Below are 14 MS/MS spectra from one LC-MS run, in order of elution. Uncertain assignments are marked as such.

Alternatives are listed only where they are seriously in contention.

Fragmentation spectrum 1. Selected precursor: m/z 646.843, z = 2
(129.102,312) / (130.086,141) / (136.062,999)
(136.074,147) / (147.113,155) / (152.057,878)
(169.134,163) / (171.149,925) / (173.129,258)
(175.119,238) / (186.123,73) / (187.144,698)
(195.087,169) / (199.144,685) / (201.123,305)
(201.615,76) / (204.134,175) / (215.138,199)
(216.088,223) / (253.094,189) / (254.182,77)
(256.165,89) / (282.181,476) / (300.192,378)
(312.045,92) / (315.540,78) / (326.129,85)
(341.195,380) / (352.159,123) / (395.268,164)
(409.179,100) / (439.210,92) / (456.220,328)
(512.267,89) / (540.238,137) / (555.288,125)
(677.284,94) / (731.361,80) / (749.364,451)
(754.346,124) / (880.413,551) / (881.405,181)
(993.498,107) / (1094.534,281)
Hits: unassigned
Measured neutral mass: 1291.671 Da

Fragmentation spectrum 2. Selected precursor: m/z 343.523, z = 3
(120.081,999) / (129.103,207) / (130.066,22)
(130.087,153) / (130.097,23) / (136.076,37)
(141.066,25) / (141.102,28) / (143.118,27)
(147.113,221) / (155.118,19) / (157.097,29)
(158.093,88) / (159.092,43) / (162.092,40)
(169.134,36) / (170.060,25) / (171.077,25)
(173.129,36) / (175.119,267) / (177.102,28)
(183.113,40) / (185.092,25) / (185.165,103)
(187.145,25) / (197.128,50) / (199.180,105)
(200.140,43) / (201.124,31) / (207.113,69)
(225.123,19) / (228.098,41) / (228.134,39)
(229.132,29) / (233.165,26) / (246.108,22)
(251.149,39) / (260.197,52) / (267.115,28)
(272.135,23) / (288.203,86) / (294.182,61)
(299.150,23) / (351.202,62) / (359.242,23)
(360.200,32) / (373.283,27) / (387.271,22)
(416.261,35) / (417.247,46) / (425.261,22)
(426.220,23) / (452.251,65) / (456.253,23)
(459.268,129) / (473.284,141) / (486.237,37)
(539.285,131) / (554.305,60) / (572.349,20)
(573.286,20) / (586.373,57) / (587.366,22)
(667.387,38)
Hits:
1. LTM[+15.9949]LHELR (confidence 99%)
Elemental formula: C44H77N13O13S
Species: Proteus mirabilis
Measured neutral mass: 1027.547 Da
Annotation:
mz,ion
175.119,y1
158.093,y1-NH3
288.203,y2
554.305,y4
197.128,b2-H2O
417.247,y3
667.387,y5
187.145,a2

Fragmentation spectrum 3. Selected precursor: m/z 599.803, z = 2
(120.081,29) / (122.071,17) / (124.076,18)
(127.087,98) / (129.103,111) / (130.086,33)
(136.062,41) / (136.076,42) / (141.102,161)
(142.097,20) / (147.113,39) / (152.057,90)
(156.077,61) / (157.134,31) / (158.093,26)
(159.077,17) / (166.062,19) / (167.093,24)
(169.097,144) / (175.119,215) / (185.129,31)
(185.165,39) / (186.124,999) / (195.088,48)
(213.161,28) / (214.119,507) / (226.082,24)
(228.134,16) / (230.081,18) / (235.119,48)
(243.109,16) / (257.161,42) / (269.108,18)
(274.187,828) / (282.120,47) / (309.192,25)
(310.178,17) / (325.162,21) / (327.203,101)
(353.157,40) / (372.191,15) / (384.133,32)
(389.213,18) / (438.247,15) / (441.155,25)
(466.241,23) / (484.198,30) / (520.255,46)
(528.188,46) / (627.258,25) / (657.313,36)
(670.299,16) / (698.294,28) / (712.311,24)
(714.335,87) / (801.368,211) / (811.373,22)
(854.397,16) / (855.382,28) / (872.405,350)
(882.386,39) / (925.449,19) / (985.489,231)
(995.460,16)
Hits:
1. NVIASGHMDVR (confidence 99%)
Elemental formula: C49H83N17O16S
Measured neutral mass: 1197.591 Da
Annotation:
mz,ion
186.124,a2
274.187,y2
214.119,b2
872.405,y8
985.489,y9
175.119,y1
801.368,y7
327.203,b3
714.335,y6
195.088,int. GH
282.120,int. SGH
520.255,y4
257.161,y2-NH3
353.157,int. ASGH
185.165,int. VI-CO
657.313,y5
384.133,int. HMD
185.129,int. IA
157.134,int. IA-CO
855.382,y8-NH3
213.161,int. VI
158.093,y1-NH3
309.192,b3-H2O
441.155,int. GHMD
167.093,int. GH-CO
389.213,y3
269.108,int. HM
310.178,b3-NH3
159.077,int. AS
854.397,y8-H2O
372.191,y3-NH3

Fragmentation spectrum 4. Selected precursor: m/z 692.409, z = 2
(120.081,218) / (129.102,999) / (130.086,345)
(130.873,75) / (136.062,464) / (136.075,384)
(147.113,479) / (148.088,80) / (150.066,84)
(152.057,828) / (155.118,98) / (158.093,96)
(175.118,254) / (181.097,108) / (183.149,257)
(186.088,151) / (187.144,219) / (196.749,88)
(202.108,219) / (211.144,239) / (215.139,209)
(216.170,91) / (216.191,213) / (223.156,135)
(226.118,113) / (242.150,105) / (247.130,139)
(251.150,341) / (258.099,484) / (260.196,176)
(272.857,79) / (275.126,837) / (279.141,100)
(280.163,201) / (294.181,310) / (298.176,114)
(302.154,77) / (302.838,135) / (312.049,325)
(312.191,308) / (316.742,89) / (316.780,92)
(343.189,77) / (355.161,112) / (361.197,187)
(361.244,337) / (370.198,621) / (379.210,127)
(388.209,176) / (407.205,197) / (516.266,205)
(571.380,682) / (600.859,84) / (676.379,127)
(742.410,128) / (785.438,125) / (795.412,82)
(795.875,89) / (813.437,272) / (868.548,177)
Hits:
1. HHLQPTVPITLK (confidence 99%)
Elemental formula: C64H106N18O16
Species: Proteus mirabilis
Measured neutral mass: 1382.803 Da
Annotation:
mz,ion
129.102,y1-H2O
275.126,b2
571.380,y5
370.198,b3-H2O
147.113,y1
130.086,y1-NH3
361.244,y3
294.181,int. PIT-H2O
312.191,int. PIT
813.437,b7
516.266,b4
280.163,int. PTV-H2O
868.548,y8
260.196,y2
388.209,b3
247.130,a2
379.210,int. HLQ
785.438,a7
298.176,int. PTV

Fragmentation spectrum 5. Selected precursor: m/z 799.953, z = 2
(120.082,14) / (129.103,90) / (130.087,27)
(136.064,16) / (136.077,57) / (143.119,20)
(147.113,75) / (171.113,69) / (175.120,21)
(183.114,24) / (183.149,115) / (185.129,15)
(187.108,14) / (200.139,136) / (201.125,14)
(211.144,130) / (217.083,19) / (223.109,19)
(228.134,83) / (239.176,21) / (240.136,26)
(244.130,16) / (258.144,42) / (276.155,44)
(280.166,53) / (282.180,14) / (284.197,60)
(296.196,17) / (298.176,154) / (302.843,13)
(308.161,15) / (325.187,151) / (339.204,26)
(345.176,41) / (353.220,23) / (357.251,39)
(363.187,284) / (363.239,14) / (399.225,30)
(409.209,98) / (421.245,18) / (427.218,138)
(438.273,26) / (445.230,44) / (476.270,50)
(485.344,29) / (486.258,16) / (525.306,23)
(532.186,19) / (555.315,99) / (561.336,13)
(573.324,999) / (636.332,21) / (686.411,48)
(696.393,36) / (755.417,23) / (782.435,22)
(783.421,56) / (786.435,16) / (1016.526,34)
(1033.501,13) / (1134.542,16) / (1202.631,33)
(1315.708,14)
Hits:
1. VAILSVTEGEDKPLK (confidence 90%)
Elemental formula: C71H123N17O24
Species: Proteus mirabilis
Measured neutral mass: 1597.891 Da
Annotation:
mz,ion
129.103,y1-H2O
147.113,y1
171.113,b2
284.197,b3
357.251,y3
1016.526,y9
1202.631,y11
485.344,y4
130.087,y1-NH3
143.119,a2
786.435,y7
1315.708,y12

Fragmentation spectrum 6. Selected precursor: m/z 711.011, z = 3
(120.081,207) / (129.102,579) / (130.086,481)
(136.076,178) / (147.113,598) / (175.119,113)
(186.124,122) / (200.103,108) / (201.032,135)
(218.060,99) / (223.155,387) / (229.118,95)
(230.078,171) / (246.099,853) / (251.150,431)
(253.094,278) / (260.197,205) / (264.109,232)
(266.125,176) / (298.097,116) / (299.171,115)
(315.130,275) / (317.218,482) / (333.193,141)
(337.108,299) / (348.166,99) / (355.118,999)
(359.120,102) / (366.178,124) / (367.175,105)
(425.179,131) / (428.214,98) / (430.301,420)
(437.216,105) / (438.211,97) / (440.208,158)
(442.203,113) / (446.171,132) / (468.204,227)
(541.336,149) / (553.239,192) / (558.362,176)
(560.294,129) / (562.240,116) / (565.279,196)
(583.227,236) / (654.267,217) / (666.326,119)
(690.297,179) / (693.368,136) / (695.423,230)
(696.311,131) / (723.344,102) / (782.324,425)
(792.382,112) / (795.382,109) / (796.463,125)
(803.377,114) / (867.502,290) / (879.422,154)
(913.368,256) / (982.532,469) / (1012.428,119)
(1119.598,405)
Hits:
1. GC[+57.0215]HLDAQMVHDATHQLGLK (confidence 99%)
Elemental formula: C89H143N29O28S2
Species: Proteus mirabilis
Measured neutral mass: 2130.011 Da
Annotation:
mz,ion
355.118,b3
147.113,y1
129.102,y1-H2O
317.218,y3
130.086,y1-NH3
982.532,y9
251.150,int. HL
782.324,b7
430.301,y4
1119.598,y10
223.155,int. HL-CO
337.108,b3-H2O
867.502,y8
253.094,int. HD
315.130,int. DAQ
913.368,b8
583.227,b5
695.423,y6
468.204,b4
654.267,b6
260.197,y2
266.125,int. HQ
558.362,y5
440.208,a4
541.336,y5-NH3
446.171,int. DAQM
425.179,int. HDAT
560.294,y10++
796.463,y7
366.178,int. HLD
1012.428,b9
298.097,int. C[+57.0215]H
299.171,int. QLG
200.103,int. AQ
367.175,int. THQ
437.216,int. HLDA
218.060,b2
428.214,int. LDAQ
438.211,int. ATHQ
229.118,int. LD

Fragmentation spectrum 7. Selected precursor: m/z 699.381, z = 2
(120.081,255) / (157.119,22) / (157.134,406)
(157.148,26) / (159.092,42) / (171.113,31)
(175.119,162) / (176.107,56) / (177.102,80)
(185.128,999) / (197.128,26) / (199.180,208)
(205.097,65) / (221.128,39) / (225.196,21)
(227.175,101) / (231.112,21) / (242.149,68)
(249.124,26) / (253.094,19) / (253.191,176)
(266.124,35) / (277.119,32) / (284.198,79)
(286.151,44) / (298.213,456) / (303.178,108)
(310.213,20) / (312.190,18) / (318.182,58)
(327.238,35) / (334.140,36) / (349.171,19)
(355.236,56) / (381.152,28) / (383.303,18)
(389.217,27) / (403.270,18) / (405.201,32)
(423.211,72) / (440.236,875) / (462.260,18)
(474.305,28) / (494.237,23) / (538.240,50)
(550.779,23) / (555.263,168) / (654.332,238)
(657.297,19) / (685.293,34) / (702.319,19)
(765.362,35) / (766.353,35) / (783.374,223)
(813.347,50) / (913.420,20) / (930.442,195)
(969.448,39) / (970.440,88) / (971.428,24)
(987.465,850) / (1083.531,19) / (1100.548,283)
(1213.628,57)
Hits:
1. LALLGFEVDHQR (confidence 99%)
Elemental formula: C63H100N18O18
Species: Proteus mirabilis
Measured neutral mass: 1396.747 Da
Annotation:
mz,ion
185.128,b2
440.236,y3
987.465,y8
298.213,b3
157.134,a2
1100.548,y9
120.081,immonium F
654.332,y5
783.374,y6
199.180,int. LL-CO
930.442,y7
555.263,y4
175.119,y1
303.178,y2
227.175,int. LL
970.440,y8-NH3
177.102,int. GF-CO
284.198,int. LLG
423.211,y3-NH3
205.097,int. GF
318.182,int. LGF
1213.628,y10
355.236,int. ALLG
538.240,y4-NH3
286.151,y2-NH3
969.448,y8-H2O
334.140,int. GFE
766.353,y6-NH3
266.124,int. HQ
765.362,y6-H2O
277.119,int. FE
171.113,int. LG
381.152,int. DHQ
249.124,int. FE-CO
494.237,y8++
550.779,y9++
913.420,y7-NH3
253.094,int. DH
1083.531,y9-NH3

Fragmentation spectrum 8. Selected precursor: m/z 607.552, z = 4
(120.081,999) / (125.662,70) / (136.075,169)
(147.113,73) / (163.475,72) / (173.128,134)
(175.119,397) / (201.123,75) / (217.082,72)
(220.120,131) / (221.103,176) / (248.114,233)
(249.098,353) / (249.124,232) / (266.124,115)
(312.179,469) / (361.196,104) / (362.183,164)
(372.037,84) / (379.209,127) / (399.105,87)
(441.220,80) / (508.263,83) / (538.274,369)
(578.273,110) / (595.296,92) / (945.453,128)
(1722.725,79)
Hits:
1. QHLFSIDDEQLRPYFPEHR (confidence 90%)
Elemental formula: C110H159N31O32
Species: Proteus mirabilis
Measured neutral mass: 2426.179 Da
Annotation:
mz,ion
120.081,immonium F
312.179,y2
175.119,y1
538.274,y4
249.098,b2-NH3
248.114,b2-H2O
136.075,immonium Y
362.183,b3-NH3
173.128,int. SI-CO
945.453,y7
379.209,b3
266.124,b2
361.196,b3-H2O
595.296,b5-H2O
508.263,b4-H2O
441.220,y3
201.123,int. SI

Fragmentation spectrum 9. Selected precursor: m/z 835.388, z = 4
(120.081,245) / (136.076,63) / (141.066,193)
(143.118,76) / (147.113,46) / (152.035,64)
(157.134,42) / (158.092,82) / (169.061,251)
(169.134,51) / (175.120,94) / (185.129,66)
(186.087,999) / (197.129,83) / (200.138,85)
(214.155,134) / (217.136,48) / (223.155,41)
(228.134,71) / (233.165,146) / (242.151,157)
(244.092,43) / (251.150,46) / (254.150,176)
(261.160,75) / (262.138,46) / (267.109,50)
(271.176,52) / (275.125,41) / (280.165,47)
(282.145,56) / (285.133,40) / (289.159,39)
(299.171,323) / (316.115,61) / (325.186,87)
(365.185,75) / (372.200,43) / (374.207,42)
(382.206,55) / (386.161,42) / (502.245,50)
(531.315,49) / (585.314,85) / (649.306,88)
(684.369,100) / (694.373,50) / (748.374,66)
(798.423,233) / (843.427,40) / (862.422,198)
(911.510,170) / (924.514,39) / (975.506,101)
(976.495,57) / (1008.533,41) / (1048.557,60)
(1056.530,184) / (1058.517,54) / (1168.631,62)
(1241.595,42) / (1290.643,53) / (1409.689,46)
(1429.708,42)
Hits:
1. ANLAGLMDGYFHHEADIEGGQHLNVNVM[+15.9949]NR (confidence 90%)
Elemental formula: C142H216N44O46S2
Species: Proteus mirabilis
Measured neutral mass: 3337.523 Da
Annotation:
mz,ion
186.087,b2
299.171,b3
169.061,b2-NH3
120.081,immonium F
798.423,y7-CH4SO
862.422,y7
911.510,y8-CH4SO
242.151,int. LAG
975.506,y8
175.120,y1
649.306,y5
585.314,y5-CH4SO
200.138,int. NL-CO
158.092,a2
228.134,int. NL
185.129,int. LA
748.374,y6
136.076,immonium Y
316.115,int. EAD
282.145,b3-NH3
271.176,a3
267.109,int. HE
251.150,int. HL
372.200,y3-CH4SO
244.092,int. EGG
157.134,int. LA-CO
223.155,int. HL-CO
275.125,int. HH
285.133,int. FH
289.159,y2

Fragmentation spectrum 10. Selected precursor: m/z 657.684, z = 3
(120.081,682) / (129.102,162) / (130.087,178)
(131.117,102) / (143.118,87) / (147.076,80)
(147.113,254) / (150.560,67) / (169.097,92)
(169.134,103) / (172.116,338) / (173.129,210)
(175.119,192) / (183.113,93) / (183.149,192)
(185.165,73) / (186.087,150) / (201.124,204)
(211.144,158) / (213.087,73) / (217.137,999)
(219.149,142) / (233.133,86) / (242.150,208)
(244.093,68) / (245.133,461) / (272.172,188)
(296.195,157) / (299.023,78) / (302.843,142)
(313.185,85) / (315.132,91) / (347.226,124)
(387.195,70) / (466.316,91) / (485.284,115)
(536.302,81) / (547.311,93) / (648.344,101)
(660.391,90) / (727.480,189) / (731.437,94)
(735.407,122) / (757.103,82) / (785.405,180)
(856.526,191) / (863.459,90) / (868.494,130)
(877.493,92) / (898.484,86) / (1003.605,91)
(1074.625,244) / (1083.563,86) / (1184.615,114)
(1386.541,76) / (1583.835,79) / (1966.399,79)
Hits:
1. MLVFGQDQAIHALAESIK (confidence 90%)
Elemental formula: C88H143N23O26S
Species: Proteus mirabilis
Measured neutral mass: 1970.030 Da
Annotation:
mz,ion
217.137,a2
120.081,immonium F
245.133,b2
147.113,y1
130.087,y1-NH3
129.102,y1-H2O
868.494,y8
347.226,y3
648.344,y12++
731.437,y7
547.311,y5
315.132,int. DQA
660.391,y6
Probable co-eluting peptide: LQAFEGVVIAIR, 2+, precursor 658.39. Ions: y1 175.119, b2 242.150, b3 313.185, y7 727.480, y8 856.526, y10 1074.625

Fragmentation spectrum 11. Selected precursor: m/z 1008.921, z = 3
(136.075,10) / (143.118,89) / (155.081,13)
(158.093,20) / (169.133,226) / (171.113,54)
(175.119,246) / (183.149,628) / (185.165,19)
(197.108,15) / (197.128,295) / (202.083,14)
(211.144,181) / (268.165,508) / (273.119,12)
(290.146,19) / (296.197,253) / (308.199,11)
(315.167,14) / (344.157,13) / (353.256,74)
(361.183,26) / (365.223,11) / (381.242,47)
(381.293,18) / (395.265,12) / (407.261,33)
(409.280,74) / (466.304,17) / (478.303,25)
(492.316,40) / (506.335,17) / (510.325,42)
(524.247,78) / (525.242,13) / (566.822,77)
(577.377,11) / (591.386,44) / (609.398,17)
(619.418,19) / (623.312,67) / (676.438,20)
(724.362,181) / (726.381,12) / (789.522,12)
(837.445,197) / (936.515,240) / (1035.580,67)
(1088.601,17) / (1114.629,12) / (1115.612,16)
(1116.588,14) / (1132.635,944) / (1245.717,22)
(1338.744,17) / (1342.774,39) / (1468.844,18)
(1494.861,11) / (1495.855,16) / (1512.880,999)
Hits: unidentified
Measured neutral mass: 3023.741 Da

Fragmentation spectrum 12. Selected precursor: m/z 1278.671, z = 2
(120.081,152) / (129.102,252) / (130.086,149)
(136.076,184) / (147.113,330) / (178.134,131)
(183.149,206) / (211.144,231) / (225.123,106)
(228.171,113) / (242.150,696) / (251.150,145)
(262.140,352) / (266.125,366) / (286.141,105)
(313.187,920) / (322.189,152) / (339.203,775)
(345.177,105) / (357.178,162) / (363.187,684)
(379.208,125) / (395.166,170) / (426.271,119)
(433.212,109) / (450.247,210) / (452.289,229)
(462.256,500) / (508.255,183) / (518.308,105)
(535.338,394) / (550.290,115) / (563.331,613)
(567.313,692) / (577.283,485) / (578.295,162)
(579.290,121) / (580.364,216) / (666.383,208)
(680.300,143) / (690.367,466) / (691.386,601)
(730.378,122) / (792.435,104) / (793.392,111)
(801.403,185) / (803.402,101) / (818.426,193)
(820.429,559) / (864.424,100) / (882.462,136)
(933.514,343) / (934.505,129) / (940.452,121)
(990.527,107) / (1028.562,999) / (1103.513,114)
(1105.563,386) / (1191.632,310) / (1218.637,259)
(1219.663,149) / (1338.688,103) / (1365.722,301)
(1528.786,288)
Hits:
1. LQALHQELGDLFYPLQLDVTDK (confidence 99%)
Elemental formula: C117H182N28O36
Species: Proteus mirabilis
Measured neutral mass: 2555.327 Da
Annotation:
mz,ion
1028.562,y9
313.187,b3
339.203,int. PLQ
242.150,b2
567.313,int. PLQLD
363.187,y3
563.331,b5
691.386,b6
820.429,b7
462.256,y4
577.283,y5
690.367,y6
535.338,a5
1105.563,b10
266.125,int. HQ
262.140,y2
933.514,b8
147.113,y1
1191.632,y10
1365.722,b12
1528.786,b13
1218.637,b11
129.102,y1-H2O
211.144,int. PL
452.289,int. PLQL
450.247,int. QALH
666.383,int. PLQLDV
183.149,int. PL-CO
818.426,y7
801.403,y7-NH3
136.076,immonium Y
508.255,int. LHQE
395.166,int. HQE
357.178,int. QLD
120.081,immonium F
322.189,int. ALH
130.086,y1-NH3
251.150,int. LH
379.208,int. LHQ
426.271,b4
225.123,b2-NH3
345.177,y3-H2O
286.141,int. LGD
792.435,a7
1338.688,y11
803.402,b7-NH3

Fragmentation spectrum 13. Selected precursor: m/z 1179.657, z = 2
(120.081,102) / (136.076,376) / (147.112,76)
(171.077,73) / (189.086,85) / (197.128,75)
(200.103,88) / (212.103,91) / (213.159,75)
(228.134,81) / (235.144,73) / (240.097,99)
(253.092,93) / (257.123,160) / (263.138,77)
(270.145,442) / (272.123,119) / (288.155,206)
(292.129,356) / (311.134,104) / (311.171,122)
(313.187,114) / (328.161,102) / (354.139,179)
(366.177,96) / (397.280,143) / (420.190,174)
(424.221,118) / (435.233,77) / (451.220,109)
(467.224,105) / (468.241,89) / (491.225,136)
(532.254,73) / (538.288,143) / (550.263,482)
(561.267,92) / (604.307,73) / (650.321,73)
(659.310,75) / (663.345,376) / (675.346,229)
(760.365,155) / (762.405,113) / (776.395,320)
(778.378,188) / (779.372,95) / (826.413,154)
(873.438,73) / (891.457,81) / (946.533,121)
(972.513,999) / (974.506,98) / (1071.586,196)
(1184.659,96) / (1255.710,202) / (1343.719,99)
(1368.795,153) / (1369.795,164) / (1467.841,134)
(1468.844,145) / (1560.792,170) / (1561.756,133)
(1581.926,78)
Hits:
1. TSVYQQAIVLALVPVTHDIYK (confidence 99%)
Elemental formula: C110H176N26O31
Species: Proteus mirabilis
Measured neutral mass: 2357.299 Da
Annotation:
mz,ion
972.513,y8
550.263,int. PVTHD
270.145,b3-H2O
663.345,int. PVTHDI
136.076,immonium Y
292.129,int. YQ
776.395,y6
675.346,y5
288.155,b3
1255.710,y11
1071.586,y9
778.378,b7
354.139,int. THD
420.190,int. YQQ
1369.795,b13-NH3
257.123,int. QQ
760.365,b7-H2O
1368.795,y12
1468.844,y13 isotope
397.280,int. AIVL
538.288,y4
491.225,int. YQQA
1467.841,y13
313.187,int. QAI
451.220,b4
467.224,int. THDI
328.161,int. QQA
366.177,int. HDI
1184.659,y10
253.092,int. HD
561.267,b5-H2O
200.103,int. QA
189.086,b2
891.457,b8
435.233,int. PVTH
263.138,int. VY
147.112,y1
213.159,int. IV
197.128,int. VP
171.077,b2-H2O
873.438,b8-H2O
235.144,int. VY-CO

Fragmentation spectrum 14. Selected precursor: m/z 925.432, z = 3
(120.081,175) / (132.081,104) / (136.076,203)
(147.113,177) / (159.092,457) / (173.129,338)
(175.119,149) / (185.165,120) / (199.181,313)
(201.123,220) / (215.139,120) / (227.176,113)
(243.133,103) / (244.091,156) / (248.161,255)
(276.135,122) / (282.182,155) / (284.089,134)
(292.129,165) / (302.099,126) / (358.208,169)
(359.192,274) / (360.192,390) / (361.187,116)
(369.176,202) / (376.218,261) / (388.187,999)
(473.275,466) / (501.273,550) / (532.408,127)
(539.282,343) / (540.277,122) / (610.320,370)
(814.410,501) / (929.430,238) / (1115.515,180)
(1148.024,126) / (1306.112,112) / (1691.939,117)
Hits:
1. [-17.0265]-QYLIVSIEDGLNESDWDGFAYQTK (confidence 90%)
Elemental formula: C126H180N28O43
Species: Proteus mirabilis
Measured neutral mass: 2773.274 Da
Annotation:
mz,ion
388.187,b3
501.273,b4
814.410,y7
473.275,a4
159.092,immonium W
360.192,a3
610.320,y5
539.282,y4
173.129,int. SI-CO
199.181,int. LI-CO
359.192,y3-NH3
376.218,y3
248.161,y2
929.430,y8
201.123,int. SI
136.076,immonium Y
1115.515,y9
147.113,y1
120.081,immonium F
358.208,y3-H2O
292.129,int. YQ
244.091,int. NE
284.089,int. EDG-H2O
302.099,int. EDG
276.135,int. GFA
215.139,int. IE-CO
227.176,int. LI
243.133,int. IE

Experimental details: The study's record names Candida albicans and Proteus mirabilis HI4320. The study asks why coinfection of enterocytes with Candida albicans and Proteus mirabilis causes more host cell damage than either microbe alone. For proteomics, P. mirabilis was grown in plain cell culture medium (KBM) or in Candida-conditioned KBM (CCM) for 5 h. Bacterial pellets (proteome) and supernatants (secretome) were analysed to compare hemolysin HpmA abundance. Recorded for this sample: strain: HI4320; medium: KBM cell culture medium; treatment: none (unconditioned medium); time: 5 h. Peptides were produced with trypsin as the protease. What were the spectra measured on? Q Exactive HF.